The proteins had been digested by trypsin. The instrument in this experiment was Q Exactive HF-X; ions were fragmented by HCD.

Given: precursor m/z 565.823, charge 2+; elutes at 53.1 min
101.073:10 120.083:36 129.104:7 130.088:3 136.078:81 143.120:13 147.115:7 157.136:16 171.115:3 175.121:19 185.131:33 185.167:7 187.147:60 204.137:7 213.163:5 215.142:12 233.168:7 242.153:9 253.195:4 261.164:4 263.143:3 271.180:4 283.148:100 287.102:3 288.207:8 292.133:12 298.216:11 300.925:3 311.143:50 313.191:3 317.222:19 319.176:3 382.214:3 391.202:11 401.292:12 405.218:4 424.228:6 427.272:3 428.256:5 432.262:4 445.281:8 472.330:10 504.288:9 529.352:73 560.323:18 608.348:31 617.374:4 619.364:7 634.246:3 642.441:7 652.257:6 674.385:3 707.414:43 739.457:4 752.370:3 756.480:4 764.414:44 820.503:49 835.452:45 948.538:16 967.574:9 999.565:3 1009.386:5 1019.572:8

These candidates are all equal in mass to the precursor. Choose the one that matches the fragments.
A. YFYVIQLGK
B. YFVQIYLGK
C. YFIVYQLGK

The answer is C. The counts of b and y ions that match are 7 for A, 6 for B and 10 for C.

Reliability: 99%
Assignments:
y1: 147.115
y2: 204.137
y3: 317.222
y4: 445.281
y5: 608.348
y6: 707.414
y7: 820.503
y8: 967.574
b2: 311.143
b3: 424.228
y1-H2O: 129.104
y1-NH3: 130.088
y4-H2O: 427.272
y4-NH3: 428.256
a2: 283.148
internal LG-CO: 143.120
internal LG: 171.115
internal IV-CO: 185.167
internal IV: 213.163
internal FI-CO: 233.168
internal QL: 242.153
internal FI: 261.164
internal VY: 263.143
internal YQ: 292.133
internal VYQ: 391.202
internal YQL: 405.218
internal IVYQ: 504.288
immonium Q: 101.073
immonium F: 120.083
immonium Y: 136.078